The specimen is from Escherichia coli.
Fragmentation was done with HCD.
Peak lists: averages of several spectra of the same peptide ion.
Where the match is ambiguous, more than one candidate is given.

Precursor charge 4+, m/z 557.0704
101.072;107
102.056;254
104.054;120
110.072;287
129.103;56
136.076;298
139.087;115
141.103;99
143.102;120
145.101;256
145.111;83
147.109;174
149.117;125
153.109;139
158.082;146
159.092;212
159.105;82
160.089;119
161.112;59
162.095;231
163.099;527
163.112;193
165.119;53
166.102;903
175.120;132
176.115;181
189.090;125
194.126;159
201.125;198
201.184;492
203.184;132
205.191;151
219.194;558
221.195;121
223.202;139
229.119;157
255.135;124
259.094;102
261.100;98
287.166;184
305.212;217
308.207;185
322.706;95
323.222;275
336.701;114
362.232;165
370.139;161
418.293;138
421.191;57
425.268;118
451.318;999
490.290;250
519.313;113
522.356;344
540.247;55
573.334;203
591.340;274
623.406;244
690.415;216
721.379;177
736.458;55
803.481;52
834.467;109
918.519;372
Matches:
#1 [iTRAQ8plex]-GQTVLDLAGGTGDLTAK[iTRAQ8plex]: secure
Modifications: an iTRAQ 8-plex tag on the N-terminus and an iTRAQ 8-plex tag on K17; Monoisotopic mass: 2224.2524 Da; Explained intensity: 28%; Cleavages seen: 9 of 16; Organism: Escherichia coli; Order not fixed by the main ion series: L7-L14
Peak annotations:
| m/z | ion |
|---|---|
| 101.07 | Imm-Q |
| 305.21 | whole tag |
| 362.23 | b1+ |
| 451.32 | y1+ |
| 490.29 | b2+ |
| 522.36 | y2+ |
| 573.33 | b3-H2O+ |
| 591.34 | b3+ |
| 623.41 | y3+ |
| 690.42 | b4+ |
| 803.48 | b5+ |
| 834.47 | y5-NH3+ |
| 918.52 | b6+ |